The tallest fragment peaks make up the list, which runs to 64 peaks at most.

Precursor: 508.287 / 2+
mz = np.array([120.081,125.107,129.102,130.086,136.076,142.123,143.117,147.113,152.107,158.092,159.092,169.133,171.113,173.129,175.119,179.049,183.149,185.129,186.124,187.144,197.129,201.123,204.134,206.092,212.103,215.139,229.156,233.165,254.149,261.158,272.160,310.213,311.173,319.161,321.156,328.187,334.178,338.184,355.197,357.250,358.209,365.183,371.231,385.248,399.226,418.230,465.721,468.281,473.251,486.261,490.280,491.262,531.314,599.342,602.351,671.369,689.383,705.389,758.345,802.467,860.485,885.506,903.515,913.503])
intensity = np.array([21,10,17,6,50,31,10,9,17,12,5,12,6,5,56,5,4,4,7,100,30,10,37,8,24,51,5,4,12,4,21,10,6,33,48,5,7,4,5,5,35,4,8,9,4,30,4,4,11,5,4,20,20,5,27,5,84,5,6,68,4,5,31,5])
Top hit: PNVAYIPGGK (confidence 0.65); something else (confidence 0.35)
Neutral mass: 1014.559 Da
Annotated peaks: 136.08 imm(Y), 204.13 y2, 358.21 y4, 212.10 b2, 129.10 y1-H2O, 147.11 y1, 186.12 y2-H2O, 130.09 y1-NH3, 311.17 b3, 705.39 y7, 261.16 y3, 365.18 b4-NH3

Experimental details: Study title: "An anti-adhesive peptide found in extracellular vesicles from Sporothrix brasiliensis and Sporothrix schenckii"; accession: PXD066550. Derived from Sporothrix sp. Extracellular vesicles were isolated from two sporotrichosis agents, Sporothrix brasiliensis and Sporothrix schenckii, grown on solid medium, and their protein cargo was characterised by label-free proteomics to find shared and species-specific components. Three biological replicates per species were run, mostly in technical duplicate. EVs lyophilized, bead-lysed in 8 M urea, reduced (DTT), alkylated (iodoacetamide), trypsin-digested, stage-tip desalted; nanoLC C18 90-min gradient on Orbitrap Exploris 480, DDA with HCD. Digestion was done with trypsin. Run on Orbitrap Exploris 480, fragmented with HCD.